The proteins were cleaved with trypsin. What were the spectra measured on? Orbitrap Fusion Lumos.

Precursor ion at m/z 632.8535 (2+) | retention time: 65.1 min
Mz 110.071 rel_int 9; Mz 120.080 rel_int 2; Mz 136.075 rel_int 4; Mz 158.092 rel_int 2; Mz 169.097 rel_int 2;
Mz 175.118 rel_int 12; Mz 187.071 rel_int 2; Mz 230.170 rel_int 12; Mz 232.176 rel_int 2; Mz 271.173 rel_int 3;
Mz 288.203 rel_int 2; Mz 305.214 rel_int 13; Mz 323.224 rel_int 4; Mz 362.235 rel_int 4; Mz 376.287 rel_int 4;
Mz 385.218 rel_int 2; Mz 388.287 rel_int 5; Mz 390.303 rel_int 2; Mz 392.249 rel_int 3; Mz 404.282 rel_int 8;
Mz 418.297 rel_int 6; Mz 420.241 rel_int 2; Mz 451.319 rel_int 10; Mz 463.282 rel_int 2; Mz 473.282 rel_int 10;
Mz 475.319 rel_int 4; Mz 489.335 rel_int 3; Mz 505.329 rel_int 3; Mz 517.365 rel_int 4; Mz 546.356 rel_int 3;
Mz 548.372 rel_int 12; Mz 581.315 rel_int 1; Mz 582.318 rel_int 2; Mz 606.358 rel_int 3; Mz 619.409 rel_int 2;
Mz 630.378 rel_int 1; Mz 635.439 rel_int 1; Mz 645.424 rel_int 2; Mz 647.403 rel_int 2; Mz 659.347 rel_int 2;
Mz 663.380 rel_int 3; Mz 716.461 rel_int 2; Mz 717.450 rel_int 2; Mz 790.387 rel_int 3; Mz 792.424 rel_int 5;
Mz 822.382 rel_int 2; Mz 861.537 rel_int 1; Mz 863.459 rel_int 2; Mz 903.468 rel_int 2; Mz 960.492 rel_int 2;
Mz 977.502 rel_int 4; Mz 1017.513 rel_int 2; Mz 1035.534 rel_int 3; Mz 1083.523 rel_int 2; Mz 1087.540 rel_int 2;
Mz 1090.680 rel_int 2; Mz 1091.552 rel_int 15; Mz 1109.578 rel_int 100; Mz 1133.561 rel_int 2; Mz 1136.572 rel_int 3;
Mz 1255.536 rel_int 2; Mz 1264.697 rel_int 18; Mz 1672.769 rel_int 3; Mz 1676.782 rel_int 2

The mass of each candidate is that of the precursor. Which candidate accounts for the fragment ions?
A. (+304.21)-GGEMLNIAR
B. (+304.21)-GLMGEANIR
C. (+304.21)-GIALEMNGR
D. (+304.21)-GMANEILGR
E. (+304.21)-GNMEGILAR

B: (+304.21)-GLMGEANIR. Matches among the b and y ions: 5 for A, 13 for B, 6 for C, 3 for D and 3 for E.

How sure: very strong, 99%
What each peak is: 158.092: y1-NH3, 175.118: y1, 271.173: y2-NH3, 288.203: y2, 305.214: intact tag, 362.235: b1, 385.218: y3-NH3, 473.282: y4, 475.319: b2, 606.358: b3, 659.347: y6, 663.380: b4, 790.387: y7, 792.424: b5, 863.459: b6, 903.468: y8, 977.502: b7, 1264.697: p